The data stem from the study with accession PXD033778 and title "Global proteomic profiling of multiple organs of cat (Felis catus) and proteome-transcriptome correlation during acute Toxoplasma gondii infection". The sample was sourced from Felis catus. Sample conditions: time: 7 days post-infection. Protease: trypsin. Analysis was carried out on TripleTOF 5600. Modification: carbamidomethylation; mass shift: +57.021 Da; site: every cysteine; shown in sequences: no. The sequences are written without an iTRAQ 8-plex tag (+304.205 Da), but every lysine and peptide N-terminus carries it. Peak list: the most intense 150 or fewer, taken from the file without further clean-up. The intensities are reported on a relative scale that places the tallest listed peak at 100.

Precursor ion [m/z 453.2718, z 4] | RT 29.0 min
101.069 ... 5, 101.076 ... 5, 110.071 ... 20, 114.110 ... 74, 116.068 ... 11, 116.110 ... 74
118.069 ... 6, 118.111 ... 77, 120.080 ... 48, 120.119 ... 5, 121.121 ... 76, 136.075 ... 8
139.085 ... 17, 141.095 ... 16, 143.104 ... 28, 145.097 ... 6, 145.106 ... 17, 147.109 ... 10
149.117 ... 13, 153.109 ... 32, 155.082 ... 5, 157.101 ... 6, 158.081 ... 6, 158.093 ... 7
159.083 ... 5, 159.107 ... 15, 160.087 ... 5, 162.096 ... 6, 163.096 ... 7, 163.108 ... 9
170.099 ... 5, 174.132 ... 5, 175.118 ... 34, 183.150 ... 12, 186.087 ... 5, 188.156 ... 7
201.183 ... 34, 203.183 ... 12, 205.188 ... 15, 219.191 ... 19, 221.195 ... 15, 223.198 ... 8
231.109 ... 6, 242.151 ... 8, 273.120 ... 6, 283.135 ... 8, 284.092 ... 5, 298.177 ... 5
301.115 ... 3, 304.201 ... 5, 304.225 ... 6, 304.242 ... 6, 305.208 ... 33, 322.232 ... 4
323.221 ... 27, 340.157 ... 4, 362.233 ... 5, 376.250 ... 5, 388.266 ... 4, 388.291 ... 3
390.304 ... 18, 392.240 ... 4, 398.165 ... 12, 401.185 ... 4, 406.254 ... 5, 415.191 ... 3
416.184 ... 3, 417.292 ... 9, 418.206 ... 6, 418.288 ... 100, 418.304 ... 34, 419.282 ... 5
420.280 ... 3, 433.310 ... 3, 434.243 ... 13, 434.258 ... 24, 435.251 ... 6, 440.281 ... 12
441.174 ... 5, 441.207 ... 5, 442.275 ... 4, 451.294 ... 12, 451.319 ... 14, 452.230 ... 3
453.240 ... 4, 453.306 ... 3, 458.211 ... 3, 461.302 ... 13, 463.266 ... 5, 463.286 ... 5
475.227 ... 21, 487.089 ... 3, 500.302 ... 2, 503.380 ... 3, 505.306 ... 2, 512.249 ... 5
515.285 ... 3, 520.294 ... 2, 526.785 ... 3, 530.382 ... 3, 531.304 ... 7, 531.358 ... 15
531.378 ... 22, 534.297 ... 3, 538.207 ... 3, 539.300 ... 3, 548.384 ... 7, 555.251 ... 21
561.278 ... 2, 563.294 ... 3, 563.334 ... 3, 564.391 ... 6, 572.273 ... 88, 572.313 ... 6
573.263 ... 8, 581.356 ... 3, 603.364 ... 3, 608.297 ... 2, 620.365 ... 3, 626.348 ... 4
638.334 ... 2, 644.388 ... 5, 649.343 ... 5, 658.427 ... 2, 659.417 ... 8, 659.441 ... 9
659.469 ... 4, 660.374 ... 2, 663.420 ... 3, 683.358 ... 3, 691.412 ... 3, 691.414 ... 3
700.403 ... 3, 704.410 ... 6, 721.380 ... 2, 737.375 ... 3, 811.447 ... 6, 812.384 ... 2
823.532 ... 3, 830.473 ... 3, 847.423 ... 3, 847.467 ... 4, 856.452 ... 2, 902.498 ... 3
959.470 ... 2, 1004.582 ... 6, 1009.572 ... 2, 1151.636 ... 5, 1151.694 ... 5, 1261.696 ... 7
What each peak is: y1 (175.118); y3 (418.206); y4 (475.227); y5 (572.273); y6 (1004.582); y7 (1151.636); b1 (418.304); b2 (531.378); b3 (659.441); y1-NH3 (158.093); y2-NH3 (273.120); y3-NH3 (401.185); y5-NH3 (555.251); y8-H2O (1261.696); b6-H2O++ (659.417); a1 (390.304); a2 (503.380); int(GQD) (301.115); int(PGQD) (398.165); reporter ion (114.110); reporter ion (116.110); reporter ion (118.111); reporter ion (120.119); reporter ion (121.121)
Plausible peptides:
1) IIQFKPGQDR [almost certain]
Modifications: only the fixed ones; Protein: Glucosamine-6-phosphate isomerase (GNPDA2, A0ABI7XUD9); Neutral mass: 1809.058 Da